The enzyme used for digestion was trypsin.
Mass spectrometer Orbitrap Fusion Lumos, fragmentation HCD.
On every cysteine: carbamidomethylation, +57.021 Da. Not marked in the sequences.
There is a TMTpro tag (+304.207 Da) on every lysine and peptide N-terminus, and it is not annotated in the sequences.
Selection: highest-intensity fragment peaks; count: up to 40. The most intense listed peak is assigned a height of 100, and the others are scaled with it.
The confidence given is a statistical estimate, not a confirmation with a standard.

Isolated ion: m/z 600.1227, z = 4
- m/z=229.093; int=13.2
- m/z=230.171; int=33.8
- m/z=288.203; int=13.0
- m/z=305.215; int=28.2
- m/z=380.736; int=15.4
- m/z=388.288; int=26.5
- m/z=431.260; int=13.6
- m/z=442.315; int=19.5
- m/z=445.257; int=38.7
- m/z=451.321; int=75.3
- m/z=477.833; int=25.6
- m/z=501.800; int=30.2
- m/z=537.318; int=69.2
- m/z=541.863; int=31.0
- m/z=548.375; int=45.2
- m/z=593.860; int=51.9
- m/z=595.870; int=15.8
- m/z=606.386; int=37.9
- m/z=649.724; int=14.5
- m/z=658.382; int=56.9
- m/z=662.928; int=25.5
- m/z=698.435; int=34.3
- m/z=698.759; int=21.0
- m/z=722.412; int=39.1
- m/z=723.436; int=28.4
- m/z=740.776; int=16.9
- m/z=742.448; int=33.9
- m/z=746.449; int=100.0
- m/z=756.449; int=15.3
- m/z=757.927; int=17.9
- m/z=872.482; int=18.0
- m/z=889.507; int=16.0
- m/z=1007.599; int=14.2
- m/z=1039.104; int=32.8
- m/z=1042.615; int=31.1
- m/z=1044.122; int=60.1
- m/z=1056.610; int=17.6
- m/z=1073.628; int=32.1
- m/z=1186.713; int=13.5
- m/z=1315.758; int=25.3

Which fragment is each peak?
| m/z | ion |
|---|---|
| 305.215 | tag ion |
| 380.736 | b4++ |
| 442.315 | y2++ |
| 445.257 | b5++ |
| 451.321 | y1+ |
| 477.833 | y3++ |
| 501.800 | b6++ |
| 537.318 | b7++ |
| 541.863 | y4++ |
| 593.860 | b8++ |
| 595.870 | parent-NH3++++ |
| 606.386 | y5++ |
| 649.724 | b12+++ |
| 658.382 | b9++ |
| 662.928 | y6++ |
| 722.412 | b10++ |
| 742.448 | b4-H2O+ |
| 757.927 | b11++ |
| 872.482 | b5-NH3+ |
| 889.507 | b5+ |
| 1056.610 | b7-NH3+ |
| 1073.628 | b7+ |
| 1186.713 | b8+ |
| 1315.758 | b9+ |

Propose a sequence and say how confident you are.
RVAEELALEQAKK [secure, 99%]

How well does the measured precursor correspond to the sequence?
Calculation gives m/z 600.1216, hence an error of +1.8 ppm.

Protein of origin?
MICOS complex subunit Mic19 (Chchd3, Q9CRB9), residues 65 to 77.

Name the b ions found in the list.
b4, b5, b6, b7, b8, b9, b10, b11 and b12.